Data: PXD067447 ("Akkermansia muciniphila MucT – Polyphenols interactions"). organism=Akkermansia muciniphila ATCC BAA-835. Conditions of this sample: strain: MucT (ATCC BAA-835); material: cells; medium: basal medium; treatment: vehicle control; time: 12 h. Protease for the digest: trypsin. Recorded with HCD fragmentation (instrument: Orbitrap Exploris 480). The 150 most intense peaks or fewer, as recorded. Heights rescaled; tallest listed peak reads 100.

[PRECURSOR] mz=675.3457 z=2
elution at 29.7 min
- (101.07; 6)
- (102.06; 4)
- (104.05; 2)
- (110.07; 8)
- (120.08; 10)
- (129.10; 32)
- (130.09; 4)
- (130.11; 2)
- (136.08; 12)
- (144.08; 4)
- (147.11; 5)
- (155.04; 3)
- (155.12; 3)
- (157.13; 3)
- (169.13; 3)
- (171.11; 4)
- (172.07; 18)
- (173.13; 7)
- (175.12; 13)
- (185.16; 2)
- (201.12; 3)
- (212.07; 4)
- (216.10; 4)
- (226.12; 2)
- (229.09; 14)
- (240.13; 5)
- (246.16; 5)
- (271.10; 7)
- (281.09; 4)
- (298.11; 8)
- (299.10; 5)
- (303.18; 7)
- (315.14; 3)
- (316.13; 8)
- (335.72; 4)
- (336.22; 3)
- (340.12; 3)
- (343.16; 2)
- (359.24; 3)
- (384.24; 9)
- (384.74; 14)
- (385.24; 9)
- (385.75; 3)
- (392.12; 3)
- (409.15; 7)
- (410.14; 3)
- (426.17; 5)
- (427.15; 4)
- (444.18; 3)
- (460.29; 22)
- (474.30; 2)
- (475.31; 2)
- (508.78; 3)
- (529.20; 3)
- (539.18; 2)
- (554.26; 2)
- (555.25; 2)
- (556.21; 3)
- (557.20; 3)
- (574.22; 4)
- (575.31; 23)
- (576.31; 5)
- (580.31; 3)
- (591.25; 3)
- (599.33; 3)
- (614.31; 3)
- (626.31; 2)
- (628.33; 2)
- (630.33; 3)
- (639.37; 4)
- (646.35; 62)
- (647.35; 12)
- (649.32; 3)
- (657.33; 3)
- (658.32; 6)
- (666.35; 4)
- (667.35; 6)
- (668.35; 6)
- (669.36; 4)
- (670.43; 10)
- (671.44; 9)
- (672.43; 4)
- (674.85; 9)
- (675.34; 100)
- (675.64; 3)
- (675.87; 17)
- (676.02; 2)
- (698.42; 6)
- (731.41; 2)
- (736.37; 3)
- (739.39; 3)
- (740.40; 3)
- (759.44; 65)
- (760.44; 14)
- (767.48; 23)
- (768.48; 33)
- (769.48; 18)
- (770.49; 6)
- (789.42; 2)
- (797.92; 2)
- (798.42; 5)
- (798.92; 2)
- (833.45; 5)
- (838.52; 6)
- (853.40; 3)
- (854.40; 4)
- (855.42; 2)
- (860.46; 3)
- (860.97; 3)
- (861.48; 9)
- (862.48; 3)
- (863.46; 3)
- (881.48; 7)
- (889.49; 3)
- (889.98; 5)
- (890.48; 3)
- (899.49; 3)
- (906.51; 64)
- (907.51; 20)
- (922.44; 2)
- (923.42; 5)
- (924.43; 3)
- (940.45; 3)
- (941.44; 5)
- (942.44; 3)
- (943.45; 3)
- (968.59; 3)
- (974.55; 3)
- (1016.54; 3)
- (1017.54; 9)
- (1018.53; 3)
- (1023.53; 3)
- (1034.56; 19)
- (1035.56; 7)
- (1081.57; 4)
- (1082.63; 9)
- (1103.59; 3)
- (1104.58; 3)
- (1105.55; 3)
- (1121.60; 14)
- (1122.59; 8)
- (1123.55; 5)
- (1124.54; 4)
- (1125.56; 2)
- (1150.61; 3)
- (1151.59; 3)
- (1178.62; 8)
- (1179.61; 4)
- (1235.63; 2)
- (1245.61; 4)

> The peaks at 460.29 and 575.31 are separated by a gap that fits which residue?
Observed 115.02, residue mass 115.03, matched to aspartate (D).

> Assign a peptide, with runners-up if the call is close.
  NGGSQFLADTLAR (confidence 0.99)

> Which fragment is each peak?
101.07 imm. Q; 120.08 imm. F; 144.08 a2; 155.04 b2-NH3; 172.07 b2; 175.12 y1; 212.07 b3-NH3; 216.10 int(SQ); 229.09 b3; 246.16 y2; 298.11 b4-H2O; 299.10 b4-NH3; 316.13 b4; 359.24 y3; 426.17 b5-H2O; 444.18 b5; 460.29 y4; 508.78 y9-H2O++; 575.31 y5; 576.31 y5 13C; 591.25 b6; 646.35 y6; 647.35 y6 13C; 675.34 precursor++; 759.44 y7; 760.44 y7 13C; 906.51 y8; 907.51 y8 13C; 1017.54 y9-NH3; 1034.56 y9; 1035.56 y9 13C; 1103.59 y10-H2O; 1104.58 y10-NH3; 1121.60 y10; 1178.62 y11; 1235.63 y12

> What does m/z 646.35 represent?
m/z 646.35 is identified as y6, representing the last 6 residues (ADTLAR), charge 1+.

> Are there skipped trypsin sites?
Zero missed sites.